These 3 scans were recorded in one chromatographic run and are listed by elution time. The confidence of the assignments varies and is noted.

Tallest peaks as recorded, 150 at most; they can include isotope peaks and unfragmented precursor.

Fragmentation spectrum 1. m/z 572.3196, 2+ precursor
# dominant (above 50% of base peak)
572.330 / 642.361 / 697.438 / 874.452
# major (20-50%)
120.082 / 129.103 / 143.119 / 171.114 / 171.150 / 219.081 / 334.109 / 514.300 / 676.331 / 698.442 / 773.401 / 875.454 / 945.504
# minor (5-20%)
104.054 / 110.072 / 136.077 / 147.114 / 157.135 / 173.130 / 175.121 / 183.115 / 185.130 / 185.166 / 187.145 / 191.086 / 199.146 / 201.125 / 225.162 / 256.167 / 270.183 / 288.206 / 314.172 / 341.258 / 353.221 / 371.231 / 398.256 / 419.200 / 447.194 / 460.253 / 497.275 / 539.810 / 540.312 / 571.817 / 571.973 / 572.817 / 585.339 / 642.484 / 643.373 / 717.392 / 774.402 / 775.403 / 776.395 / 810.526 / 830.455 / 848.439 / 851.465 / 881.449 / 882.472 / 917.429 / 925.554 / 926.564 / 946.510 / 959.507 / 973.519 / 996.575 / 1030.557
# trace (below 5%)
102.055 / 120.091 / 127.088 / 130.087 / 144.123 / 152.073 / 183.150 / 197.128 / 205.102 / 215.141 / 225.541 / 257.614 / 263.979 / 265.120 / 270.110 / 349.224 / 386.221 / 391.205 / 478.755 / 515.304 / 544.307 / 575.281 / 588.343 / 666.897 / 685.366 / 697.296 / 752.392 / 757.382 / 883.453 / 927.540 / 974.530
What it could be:
- GIVTMGAPLER | 0.95
PTMs: none; Calculated monoisotopic mass: 1142.6118 Da; Share of listed intensity explained: 30%; Cleavages seen: 7 of 10; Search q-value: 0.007; Residues the ladder does not order: G1-I2, P8-E10
Peak labels: 102.055 = E immonium | 104.054 = M immonium | 143.119 = a2 | 144.123 = a2 isotope | 171.114 = b2 | 175.121 = y1 | 270.183 = b3 | 353.221 = b4-H2O | 371.231 = b4 | 497.275 = y4-NH3 | 514.300 = y4 | 515.304 = y4 isotope | 585.339 = y5 | 642.361 = y6 | 773.401 = y7 | 774.402 = y7 isotope | 874.452 = y8 | 875.454 = y8 isotope | 973.519 = y9 | 974.530 = y9 isotope

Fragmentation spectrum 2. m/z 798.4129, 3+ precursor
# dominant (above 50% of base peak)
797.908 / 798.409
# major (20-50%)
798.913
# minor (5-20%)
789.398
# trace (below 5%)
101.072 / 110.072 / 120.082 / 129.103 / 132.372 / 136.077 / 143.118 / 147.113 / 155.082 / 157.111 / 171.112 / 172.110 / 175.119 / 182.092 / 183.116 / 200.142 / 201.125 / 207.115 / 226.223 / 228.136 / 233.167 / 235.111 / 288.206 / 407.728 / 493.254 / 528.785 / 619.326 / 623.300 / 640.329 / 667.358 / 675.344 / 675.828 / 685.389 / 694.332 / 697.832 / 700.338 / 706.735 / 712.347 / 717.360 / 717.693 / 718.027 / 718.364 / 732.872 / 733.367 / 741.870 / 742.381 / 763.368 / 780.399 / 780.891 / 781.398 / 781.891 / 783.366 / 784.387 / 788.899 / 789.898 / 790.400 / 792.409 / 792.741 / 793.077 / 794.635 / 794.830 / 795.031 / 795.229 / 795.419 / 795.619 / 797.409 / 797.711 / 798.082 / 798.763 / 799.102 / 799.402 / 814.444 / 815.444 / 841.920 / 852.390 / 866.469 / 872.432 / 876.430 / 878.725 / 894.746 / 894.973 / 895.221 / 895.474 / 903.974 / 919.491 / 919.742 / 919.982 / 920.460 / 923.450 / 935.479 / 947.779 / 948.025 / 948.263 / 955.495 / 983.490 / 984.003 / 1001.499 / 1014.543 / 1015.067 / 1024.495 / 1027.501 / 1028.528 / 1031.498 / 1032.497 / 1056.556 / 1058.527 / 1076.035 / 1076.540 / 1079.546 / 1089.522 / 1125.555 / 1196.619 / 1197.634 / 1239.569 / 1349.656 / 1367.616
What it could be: not identified

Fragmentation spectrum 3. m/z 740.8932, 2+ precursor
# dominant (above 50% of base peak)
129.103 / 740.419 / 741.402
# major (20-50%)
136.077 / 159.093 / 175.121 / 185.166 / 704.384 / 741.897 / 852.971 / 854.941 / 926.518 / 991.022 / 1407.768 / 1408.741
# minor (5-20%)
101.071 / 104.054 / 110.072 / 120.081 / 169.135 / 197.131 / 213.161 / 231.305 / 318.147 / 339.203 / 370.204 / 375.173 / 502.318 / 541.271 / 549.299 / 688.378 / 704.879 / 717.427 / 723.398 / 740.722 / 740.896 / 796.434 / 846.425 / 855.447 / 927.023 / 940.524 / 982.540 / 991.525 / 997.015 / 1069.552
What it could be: unidentified

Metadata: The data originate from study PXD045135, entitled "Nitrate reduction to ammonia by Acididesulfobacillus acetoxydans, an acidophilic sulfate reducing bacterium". Source organism: Acididesulfobacillus acetoxydans. Acididesulfobacillus acetoxydans, an acidophilic sulfate reducer, was grown with nitrate or sulfate as electron acceptor to find enzymes of dissimilatory nitrate reduction to ammonium. Comparative proteomics of four biological replicates per condition was performed. Conditions of this sample: strain: DSM 29876; material: cells; medium: anoxic basal medium with glycerol and yeast extract; time: mid-exponential phase; treatment: nitrate as electron acceptor (20 mM nitrate). Proteins were subjected to digestion with trypsin. Fragmentation: HCD; instrument: Orbitrap Exploris 480.